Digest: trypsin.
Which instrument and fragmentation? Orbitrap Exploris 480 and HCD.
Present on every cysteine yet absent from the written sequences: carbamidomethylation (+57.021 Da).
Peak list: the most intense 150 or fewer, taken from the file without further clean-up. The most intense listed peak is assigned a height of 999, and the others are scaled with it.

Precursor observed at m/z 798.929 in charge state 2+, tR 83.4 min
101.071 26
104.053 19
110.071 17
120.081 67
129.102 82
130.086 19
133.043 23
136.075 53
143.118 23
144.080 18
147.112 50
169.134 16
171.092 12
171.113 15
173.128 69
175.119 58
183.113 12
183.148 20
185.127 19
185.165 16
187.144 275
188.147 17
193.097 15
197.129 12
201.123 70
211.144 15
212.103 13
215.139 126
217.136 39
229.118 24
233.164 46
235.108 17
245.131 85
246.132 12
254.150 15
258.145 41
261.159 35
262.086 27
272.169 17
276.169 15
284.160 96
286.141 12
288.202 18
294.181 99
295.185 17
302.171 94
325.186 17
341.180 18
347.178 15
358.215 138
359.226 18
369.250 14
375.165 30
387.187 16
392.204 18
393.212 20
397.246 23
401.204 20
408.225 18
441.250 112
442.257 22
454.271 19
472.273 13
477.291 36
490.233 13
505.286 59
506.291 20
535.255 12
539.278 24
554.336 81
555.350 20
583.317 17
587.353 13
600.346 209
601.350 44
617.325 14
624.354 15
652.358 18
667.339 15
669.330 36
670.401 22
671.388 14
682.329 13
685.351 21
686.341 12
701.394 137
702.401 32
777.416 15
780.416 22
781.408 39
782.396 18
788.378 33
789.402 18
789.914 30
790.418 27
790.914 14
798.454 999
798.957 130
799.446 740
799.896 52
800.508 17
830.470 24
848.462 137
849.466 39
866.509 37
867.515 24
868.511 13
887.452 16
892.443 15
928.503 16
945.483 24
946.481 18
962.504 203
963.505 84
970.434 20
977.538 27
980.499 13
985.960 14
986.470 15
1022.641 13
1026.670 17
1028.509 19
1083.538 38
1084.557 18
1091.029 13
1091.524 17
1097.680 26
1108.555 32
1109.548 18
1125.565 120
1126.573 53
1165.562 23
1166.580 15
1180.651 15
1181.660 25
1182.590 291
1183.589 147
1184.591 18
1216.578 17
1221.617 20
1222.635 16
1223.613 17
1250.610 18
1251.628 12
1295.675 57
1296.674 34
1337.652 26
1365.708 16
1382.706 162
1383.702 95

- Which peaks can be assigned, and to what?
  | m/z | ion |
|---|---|
| 175.119 | y1 +R |
| 288.202 | y2 +L |
| 600.346 | y5 +PNT |
| 701.394 | y6 +T |
| 848.462 | y7 +F |
| 962.504 | y8 +N |
| 1125.565 | y9 +Y |
| 1182.590 | y10 +G |
| 1295.675 | y11 +L |
| 1382.706 | y12 +S |
| 215.139 | b2 +TI |
| 302.171 | b3 +S |
| 472.273 | b5 +LG |
| 583.317 | y5-NH3 |
| 945.483 | y8-NH3 |
| 1165.562 | y10-NH3 |
| 197.129 | b2-H2O |
| 284.160 | b3-H2O |
| 397.246 | b4-H2O |
| 454.271 | b5-H2O |
| 617.325 | b6-H2O |
| 187.144 | a2 |
| 789.914 | precursor-H2O 2+ |
| 143.118 | LG-CO internal |
| 171.113 | LG internal |
| 173.128 | IS-CO internal |
| 183.113 | IS-H2O internal |
| 201.123 | IS internal |
| 212.103 | PN internal |
| 258.145 | SLG internal |
| 120.081 | imm(F) |
| 136.075 | imm(Y) |
| 188.147 | a2 isotope |
| 601.350 | y5 isotope |
| 702.401 | y6 isotope |
| 790.418 | precursor-H2O 2+ isotope |
| 790.914 | precursor-H2O 2+ 2nd isotope |
| 849.466 | y7 isotope |
| 946.481 | y8-NH3 isotope |
| 963.505 | y8 isotope |
| 1126.573 | y9 isotope |
| 1183.589 | y10 isotope |
| 1184.591 | y10 2nd isotope |
| 1296.674 | y11 isotope |
| 1383.702 | y12 isotope |

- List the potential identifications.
  TISLGYNFTPNTLR
Confidence: strong

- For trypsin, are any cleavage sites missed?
  Missed cleavages: none.

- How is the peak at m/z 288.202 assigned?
  m/z: 288.202 | Ion: y2 | Description: the last 2 residues (LR), charge 1+

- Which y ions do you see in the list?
  y1, y2, y5, y6, y7, y8, y9, y10, y11 and y12.

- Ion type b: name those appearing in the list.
  b2, b3 and b5.